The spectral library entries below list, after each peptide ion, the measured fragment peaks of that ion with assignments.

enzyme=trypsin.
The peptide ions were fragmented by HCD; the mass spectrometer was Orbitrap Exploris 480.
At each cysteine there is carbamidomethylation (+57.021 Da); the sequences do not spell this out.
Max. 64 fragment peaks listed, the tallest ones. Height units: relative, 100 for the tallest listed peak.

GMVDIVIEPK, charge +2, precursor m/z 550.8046
110.070(25)
113.070(29)
120.080(100)
129.101(79) y1-H2O
130.085(19) y1-NH3
132.101(19)
133.060(8)
136.075(55)
143.117(20)
147.112(30) y1
155.080(14)
157.095(14)
157.132(15)
159.091(14)
159.109(9)
161.073(22) a2
166.085(9)
171.111(9)
173.127(20)
175.118(28)
183.111(13)
183.147(10)
185.091(9)
185.129(9)
185.163(33)
187.106(20)
187.142(16)
188.070(10)
189.068(23) b2
197.127(11)
199.179(20)
200.138(11)
201.086(13)
201.122(27)
205.096(16)
211.142(8)
213.158(21)
215.138(24)
217.134(8)
226.117(9)
226.152(8) y2-H2O
227.175(12)
229.117(11)
233.165(17)
235.106(13)
244.163(41) y2
247.073(8)
249.121(8)
254.147(10)
261.158(13)
272.122(10)
272.167(19)
288.201(15)
320.120(10)
328.182(11)
355.196(10) y3-H2O
499.256(9)
585.362(10) y5
674.398(8)
788.440(8)
813.465(14) y7
872.487(8)
889.489(25)
912.547(10)
How sure: 0.99

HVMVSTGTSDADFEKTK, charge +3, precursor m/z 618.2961
110.071(80) Imm-H
120.080(23) Imm-F
129.102(78) y1-H2O
130.086(20) y1-NH3
136.075(47)
143.118(18)
147.113(42) y1
155.118(64)
159.076(19)
171.076(10)
171.112(16)
173.091(9)
173.128(9)
175.119(53)
187.072(16)
189.086(9)
197.128(9)
201.123(14)
203.066(9)
203.121(100)
209.140(35) a2
215.139(16)
218.149(11)
231.118(28)
234.143(9)
237.134(33) b2
239.113(8)
240.133(11)
243.133(9)
246.155(17)
247.074(10)
258.107(12)
258.144(10)
288.202(30)
310.153(10)
346.142(22)
347.668(8) b7-H2O 2+
350.162(10) b3-H2O
368.174(13) b3
376.253(10) y3
402.280(14)
417.179(9)
467.241(20) b4
536.260(9) b5-H2O
554.271(9) b5
599.324(13)
600.308(22)
608.302(11)
609.295(11)
652.368(17) y5
673.275(9)
712.337(13) b7
746.407(17)
747.400(11)
767.387(17) y6
817.439(26)
819.427(8)
838.426(21) y7
888.478(17)
953.455(19) y8
994.449(9)
1003.502(48)
1040.487(19) y9
1041.474(9)
How sure: 0.99

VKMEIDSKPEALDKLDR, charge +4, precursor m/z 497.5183
110.071(4)
120.080(16)
129.102(100)
130.086(4)
136.075(30)
143.117(4)
145.097(3)
147.112(9)
157.133(3)
167.080(3)
171.112(3)
173.091(3)
173.128(3)
175.118(12) y1
183.076(3)
187.143(3)
188.074(3)
197.127(3)
199.107(6)
199.180(15)
200.103(3)
201.123(5)
210.025(5)
215.139(7)
216.134(7)
218.149(5)
219.149(4)
227.102(4)
227.175(6)
228.170(3) b2
229.118(3)
233.095(11)
235.143(18)
261.089(10)
263.138(6)
276.167(3)
298.140(3) internal-PEA
367.687(3)
401.201(4)
403.229(7) y3
415.740(3) y7 2+
528.785(22) y9 2+
531.325(6) y4
622.299(3)
630.332(3)
636.349(4) y11 2+
645.856(5)
646.353(9) y5
654.321(3)
660.389(4)
693.861(6) y12 2+
731.427(16)
734.370(5)
750.407(5) y13 2+
751.388(3)
759.433(3) y6
769.369(14)
814.924(4) y14 2+
830.472(7) y7
882.452(5)
894.489(7)
959.508(4) y8
1056.564(18) y9
1058.554(3)
How sure: 0.99

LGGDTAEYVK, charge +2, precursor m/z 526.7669
110.071(32)
112.087(6)
115.086(7)
120.080(50)
129.102(65) y1-H2O
130.086(24) y1-NH3
136.075(100) Imm-Y
143.082(9)
143.118(27) a2
147.112(55) y1
158.092(7)
171.112(39) b2
173.092(8) internal-TA
173.128(38)
175.119(34)
185.165(9)
199.180(9)
201.087(8) internal-AE
201.123(17)
215.138(7)
216.098(7)
217.135(7)
218.149(12)
228.135(8) b3
235.144(13) internal-YV-CO
246.181(9) y2
263.140(6) internal-YV
283.143(39)
289.187(7)
302.133(11) internal-TAE
311.136(15)
316.163(8)
390.235(12)
409.244(22) y3
431.237(12)
440.235(7)
519.274(7)
520.276(7) y4-H2O
531.204(7)
538.286(11) y4
561.307(10)
590.314(16)
609.328(11) y5
628.313(36)
632.340(17)
647.343(6)
655.323(9)
661.355(8)
666.296(6)
694.263(13)
703.369(7)
710.373(23) y6
741.399(32)
748.383(20)
793.350(6)
822.526(8)
825.389(11) y7
854.420(12)
859.418(7)
882.417(29) y8
888.464(8)
921.422(8) y9-H2O
939.438(88) y9
941.457(9)
How sure: 0.99